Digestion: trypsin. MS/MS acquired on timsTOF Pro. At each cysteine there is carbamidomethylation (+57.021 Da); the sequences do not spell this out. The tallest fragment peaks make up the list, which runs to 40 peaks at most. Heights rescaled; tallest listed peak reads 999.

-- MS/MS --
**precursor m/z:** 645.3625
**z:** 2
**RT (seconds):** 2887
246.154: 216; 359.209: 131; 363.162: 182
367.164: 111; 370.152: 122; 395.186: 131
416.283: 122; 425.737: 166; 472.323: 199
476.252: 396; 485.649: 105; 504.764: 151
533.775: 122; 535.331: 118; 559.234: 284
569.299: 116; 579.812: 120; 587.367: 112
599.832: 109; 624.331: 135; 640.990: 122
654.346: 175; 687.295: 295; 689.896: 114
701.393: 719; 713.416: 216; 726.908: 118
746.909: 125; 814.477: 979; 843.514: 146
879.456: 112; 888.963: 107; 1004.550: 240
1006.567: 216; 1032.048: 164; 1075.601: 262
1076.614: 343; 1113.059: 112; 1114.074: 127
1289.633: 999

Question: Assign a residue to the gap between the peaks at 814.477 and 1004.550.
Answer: The gap is 190.073, which matches tryptophan (W) with oxidation to kynurenine, residue mass 190.074.

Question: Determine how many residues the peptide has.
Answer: A total of 11 residues.

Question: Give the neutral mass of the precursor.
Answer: Multiplying (m/z − 1.00728) by 2 gives a neutral mass of 1288.710 Da.

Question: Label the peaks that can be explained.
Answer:
246.154 y2
472.323 y4
476.252 b4
579.812 y10-H2O++
701.393 y6
814.477 y7
1004.550 y8

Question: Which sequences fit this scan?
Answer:
* ITAW[Trp->Kynurenin]LNDLLAR - 0.90

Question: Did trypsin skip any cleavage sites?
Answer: Missed sites: 0.

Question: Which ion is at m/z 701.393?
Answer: The peak at m/z 701.393 is the ion y6, which here means the last 6 residues (NDLLAR), charge 1+.